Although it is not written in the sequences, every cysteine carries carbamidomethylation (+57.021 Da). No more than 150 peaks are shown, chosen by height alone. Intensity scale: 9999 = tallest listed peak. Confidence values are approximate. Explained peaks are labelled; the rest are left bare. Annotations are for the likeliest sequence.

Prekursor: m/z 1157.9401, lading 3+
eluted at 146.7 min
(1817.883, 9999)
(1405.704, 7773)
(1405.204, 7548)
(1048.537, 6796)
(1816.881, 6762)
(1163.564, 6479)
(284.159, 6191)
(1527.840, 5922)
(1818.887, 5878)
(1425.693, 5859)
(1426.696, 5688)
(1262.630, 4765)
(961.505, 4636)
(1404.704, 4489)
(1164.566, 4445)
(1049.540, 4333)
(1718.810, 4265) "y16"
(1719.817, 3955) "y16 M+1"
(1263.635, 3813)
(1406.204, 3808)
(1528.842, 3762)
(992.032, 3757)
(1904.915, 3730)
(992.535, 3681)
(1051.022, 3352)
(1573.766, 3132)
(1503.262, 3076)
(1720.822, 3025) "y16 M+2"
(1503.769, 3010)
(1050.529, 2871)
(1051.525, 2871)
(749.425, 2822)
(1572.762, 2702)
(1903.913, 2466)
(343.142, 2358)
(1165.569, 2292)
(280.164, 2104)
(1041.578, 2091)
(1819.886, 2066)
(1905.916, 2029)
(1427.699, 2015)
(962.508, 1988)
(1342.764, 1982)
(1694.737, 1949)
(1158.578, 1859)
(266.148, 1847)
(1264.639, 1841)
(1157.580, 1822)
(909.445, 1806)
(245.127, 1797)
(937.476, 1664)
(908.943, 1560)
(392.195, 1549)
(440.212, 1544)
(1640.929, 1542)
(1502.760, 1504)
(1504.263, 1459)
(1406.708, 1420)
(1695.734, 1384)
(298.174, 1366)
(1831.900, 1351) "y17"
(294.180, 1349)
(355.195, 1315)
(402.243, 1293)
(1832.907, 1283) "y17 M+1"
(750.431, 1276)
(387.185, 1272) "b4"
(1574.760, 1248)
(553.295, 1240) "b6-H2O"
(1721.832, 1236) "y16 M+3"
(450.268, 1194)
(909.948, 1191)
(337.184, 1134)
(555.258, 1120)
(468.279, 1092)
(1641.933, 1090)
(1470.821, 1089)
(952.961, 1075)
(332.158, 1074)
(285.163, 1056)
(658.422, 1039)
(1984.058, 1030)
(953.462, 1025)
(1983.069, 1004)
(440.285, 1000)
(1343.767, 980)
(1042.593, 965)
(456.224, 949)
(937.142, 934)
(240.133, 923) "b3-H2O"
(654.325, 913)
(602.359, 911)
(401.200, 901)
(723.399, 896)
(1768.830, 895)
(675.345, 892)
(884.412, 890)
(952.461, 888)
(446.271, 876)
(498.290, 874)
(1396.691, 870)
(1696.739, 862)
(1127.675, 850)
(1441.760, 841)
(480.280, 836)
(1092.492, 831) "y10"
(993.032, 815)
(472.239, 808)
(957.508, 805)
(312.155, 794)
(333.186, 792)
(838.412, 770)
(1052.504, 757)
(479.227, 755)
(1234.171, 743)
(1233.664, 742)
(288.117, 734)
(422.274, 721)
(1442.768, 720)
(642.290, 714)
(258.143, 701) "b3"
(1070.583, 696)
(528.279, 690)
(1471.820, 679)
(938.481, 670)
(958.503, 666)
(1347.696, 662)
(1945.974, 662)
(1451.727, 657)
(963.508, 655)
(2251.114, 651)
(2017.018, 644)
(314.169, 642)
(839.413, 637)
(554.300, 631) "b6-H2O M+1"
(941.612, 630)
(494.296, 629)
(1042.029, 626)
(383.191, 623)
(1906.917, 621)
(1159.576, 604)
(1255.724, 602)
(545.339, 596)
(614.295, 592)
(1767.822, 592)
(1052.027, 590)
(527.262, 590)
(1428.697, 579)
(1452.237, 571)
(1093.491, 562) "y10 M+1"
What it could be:
1) VSAEIAPDVQIVAYAILPSETVIAHSADFSTEK [0.90]
PTMs: none
Formula: C156H247N37O52
Theoretical neutral mass: 3470.7821 Da
Precursor error: +4.7 ppm
Protein: Alpha-2-macroglobulin-like (LOC115574604, A0A671U9S6)
Position in protein: 525-557
Measured neutral mass: 3470.798 Da
Order not fixed by the main ion series: V1-A3, I5-I16, P18-I23, A24-K33

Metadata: The material is from Sparus aurata. Skin mucus diluted, solubilised with DTT/EDTA buffer, cleaned up with a 2D clean-up kit, SP3 preparation, trypsin/LysC digestion; nanoLC C18 (50 cm) on Q Exactive, positive DDA top-10 HCD. Sample details: material: skin mucus; treatment: hypoxia. Enzymatic digestion was performed using trypsin. MS/MS acquired on Q Exactive.